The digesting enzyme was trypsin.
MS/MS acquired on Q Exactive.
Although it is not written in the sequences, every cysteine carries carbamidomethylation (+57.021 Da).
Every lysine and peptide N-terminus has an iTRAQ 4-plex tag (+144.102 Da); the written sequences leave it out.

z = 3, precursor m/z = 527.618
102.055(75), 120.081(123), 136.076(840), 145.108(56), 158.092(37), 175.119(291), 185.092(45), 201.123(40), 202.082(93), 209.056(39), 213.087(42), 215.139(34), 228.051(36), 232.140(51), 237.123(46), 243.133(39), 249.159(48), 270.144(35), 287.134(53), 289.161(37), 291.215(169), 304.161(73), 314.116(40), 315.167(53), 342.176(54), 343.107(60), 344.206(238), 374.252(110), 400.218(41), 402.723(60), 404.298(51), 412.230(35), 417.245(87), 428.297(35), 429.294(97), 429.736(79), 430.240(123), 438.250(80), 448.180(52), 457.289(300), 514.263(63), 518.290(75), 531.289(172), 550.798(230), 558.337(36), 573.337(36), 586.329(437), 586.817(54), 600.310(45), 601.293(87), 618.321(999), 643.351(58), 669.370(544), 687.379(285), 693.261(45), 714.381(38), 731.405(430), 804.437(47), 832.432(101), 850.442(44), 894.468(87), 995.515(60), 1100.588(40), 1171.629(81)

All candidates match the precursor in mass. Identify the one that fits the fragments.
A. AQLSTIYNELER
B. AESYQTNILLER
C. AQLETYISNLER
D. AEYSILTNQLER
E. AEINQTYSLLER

The answer is C. Matches (b and y ions) = 5 for A, 3 for B, 13 for C, 3 for D and 3 for E.

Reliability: very high
Fragment annotation: 175.119 is y1, 304.161 is y2, 417.245 is y3, 531.289 is y4, 618.321 is y5, 731.405 is y6, 894.468 is y7, 995.515 is y8, 344.206 is b2, 457.289 is b3, 586.329 is b4, 687.379 is b5, 850.442 is b6, 158.092 is y1-NH3, 287.134 is y2-NH3, 400.218 is y3-NH3, 514.263 is y4-NH3, 600.310 is y5-H2O, 601.293 is y5-NH3, 714.381 is y6-NH3, 669.370 is b5-H2O, 832.432 is b6-H2O, 429.294 is a3, 558.337 is a4, 201.123 is int IS, 202.082 is int SN, 215.139 is int LE-CO, 243.133 is int LE, 315.167 is int ISN, 102.055 is immonium E, 136.076 is immonium Y, 145.108 is cleaved tag